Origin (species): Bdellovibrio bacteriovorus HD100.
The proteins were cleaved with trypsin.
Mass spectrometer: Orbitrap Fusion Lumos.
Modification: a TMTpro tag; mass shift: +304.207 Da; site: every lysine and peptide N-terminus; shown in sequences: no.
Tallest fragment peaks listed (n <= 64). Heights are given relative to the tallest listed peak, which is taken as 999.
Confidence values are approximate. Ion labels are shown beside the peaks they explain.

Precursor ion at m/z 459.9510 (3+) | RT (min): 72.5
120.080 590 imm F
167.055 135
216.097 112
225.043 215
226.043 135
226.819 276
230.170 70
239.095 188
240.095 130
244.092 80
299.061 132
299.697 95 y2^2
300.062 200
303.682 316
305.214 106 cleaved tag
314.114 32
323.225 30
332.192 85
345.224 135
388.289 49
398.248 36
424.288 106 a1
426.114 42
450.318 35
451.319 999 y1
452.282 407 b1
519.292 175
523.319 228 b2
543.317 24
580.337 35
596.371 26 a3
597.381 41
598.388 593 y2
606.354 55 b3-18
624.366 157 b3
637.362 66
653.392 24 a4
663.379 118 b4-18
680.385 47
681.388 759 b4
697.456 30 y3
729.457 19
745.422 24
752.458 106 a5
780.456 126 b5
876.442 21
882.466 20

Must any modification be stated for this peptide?
No, nothing to report.

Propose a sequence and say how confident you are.
1. FATGVFK, probability 99%

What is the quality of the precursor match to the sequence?
Error in ppm: -0.1 (calculated m/z 459.9510).

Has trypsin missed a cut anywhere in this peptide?
Missed sites: 0.